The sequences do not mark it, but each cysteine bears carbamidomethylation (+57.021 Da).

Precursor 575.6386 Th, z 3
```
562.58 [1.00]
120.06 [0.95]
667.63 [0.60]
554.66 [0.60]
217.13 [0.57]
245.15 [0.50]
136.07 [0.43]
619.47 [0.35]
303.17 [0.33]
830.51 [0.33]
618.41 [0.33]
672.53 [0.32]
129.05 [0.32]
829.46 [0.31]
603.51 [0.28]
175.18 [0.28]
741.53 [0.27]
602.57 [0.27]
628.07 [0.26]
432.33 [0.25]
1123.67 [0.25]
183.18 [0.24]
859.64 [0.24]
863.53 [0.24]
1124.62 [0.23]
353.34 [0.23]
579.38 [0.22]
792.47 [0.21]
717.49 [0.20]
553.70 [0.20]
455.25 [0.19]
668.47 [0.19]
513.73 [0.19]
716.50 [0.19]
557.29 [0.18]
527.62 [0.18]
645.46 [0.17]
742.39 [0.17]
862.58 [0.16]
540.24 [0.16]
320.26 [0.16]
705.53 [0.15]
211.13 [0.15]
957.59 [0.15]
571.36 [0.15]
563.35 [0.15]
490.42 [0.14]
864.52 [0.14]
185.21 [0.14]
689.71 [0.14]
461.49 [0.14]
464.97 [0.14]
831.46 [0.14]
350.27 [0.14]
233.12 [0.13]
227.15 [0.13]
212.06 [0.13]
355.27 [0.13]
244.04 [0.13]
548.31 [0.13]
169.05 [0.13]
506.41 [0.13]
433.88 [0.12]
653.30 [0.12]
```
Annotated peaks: y1 +R (175.18) | y2 +K (303.17) | y5 +SLD (618.41) | y6 +S (705.53) | y6++ (353.34) | y7 +S (792.47) | y8 +A (863.53) | y9++ +Y (513.73) | y10 +P (1123.67) | y10++ (562.58) | y12++ +PL (667.63) | b2 +FP (245.15) | b7 (862.58) | b10++ +ASS (554.66) | b2-H2O (227.15) | b12-H2O++ (645.46) | a2 (217.13) | immonium F (120.06) | immonium Y (136.07) | y8 isotope (864.52)
Possible identities:
1. FPFPLPYASSSLDKR (99%)
Mods: none
Chemical formula: C82H121N19O22
Bonds covered: 10 of 14
From protein: Uncharacterized protein (TGME49_251460, S8EPB1)
Species: Toxoplasma gondii
Observed mass: 1723.894 Da

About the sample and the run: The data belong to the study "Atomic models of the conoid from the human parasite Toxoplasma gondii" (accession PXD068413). The sample was sourced from Toxoplasma gondii. Protein digestion was performed with trypsin. Which instrument? Orbitrap Eclipse. Fragment m/z values are accurate only to about 0.5.